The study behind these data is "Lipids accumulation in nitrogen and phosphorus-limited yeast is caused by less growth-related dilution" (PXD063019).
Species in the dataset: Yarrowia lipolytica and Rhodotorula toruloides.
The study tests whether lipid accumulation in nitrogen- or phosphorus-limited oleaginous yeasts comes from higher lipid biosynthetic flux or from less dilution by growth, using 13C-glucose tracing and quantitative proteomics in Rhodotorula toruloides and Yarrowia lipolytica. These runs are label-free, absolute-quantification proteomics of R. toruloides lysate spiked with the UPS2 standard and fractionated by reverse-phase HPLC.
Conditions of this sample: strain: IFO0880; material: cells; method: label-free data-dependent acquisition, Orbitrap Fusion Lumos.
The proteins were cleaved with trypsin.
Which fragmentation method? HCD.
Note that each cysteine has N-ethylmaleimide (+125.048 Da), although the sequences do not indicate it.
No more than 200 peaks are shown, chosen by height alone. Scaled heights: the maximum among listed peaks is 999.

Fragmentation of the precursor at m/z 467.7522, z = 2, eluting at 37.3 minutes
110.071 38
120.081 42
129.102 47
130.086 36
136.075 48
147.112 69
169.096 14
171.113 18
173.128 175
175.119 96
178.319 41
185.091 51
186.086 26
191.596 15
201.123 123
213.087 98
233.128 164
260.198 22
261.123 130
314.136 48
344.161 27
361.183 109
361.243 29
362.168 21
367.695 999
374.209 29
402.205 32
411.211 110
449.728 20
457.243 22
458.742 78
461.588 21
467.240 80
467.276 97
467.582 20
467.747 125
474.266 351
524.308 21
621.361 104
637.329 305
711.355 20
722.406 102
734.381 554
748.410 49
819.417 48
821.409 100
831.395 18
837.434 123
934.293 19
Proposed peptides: {"ISPYLADR": "99%"}
Modifications: none; Molecular formula: C42H67N11O13; Precursor error: -2.3 ppm; Matched intensity: 69%; Observed mass: 933.490 Da; Residues the ladder does not order: A6-D7
Fragment matches:
- immonium Y, 136.075
- a2, 173.128
- y1, 175.119
- int. SP, 185.091
- b2, 201.123
- int. PY-CO, 233.128
- int. PY, 261.123
- y3, 361.183
- y6^2, 367.695
- int. PYL, 374.209
- y7-H2O^2, 402.205
- y7^2, 411.211
- y4-NH3, 457.243
- y4, 474.266
- y5, 637.329
- y6, 734.381
- y7, 821.409